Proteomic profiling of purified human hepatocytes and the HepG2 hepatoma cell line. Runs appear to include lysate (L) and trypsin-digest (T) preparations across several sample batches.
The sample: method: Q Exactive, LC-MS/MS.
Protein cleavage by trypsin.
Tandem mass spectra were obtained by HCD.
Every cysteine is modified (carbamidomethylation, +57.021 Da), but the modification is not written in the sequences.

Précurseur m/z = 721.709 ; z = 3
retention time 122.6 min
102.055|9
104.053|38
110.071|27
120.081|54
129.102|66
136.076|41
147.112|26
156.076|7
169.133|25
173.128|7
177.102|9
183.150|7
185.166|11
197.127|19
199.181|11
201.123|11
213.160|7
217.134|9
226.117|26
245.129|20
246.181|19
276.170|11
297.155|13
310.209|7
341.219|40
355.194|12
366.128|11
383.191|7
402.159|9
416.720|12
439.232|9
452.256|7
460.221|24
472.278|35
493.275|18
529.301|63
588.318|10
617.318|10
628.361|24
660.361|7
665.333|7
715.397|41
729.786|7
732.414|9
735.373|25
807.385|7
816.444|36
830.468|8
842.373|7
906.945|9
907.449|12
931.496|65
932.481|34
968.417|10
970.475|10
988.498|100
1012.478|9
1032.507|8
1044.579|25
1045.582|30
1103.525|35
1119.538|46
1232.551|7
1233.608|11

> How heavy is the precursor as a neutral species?
Neutral mass: 2162.105 Da; formula: (m/z − 1.00728) × 3.

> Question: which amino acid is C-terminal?
Lysine (K).

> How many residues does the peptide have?
Number of residues: 20.

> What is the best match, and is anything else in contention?
FKYPQAPVIMGN[+0.9840]TSVGPEVK - secure

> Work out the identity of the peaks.
Imm-E (102.055), Imm-M (104.053), Imm-F (120.081), y(1)-18 (129.102), Imm-Y (136.076), y(1) (147.112), internal PV-28 (169.133), internal VI-28 (185.166), internal PV (197.127), internal VI (213.160), internal PQ (226.117), y(2) (246.181), b(2) (276.170), internal PQA (297.155), internal VGPE (383.191), b(7)^2+ (416.720), b(3) (439.232), internal YPQA (460.221), y(4) (472.278), internal PQAPV (493.275), y(5) (529.301), b(10)^2+ (588.318), y(6) (628.361), b(12)-18^2+ (665.333), y(7) (715.397), b(6) (735.373), y(8) (816.444), b(8) (931.496), y(10)-18 (970.475), y(10) (988.498), b(9) (1044.579), b(9) isotope (1045.582), y(11) (1119.538)

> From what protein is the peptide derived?
Aldehyde oxidase (AOX1, Q06278), residues 257 to 276.

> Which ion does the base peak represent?
m/z 988.498 is identified as y(10), representing the last 10 residues (GNTSVGPEVK), charge 1+.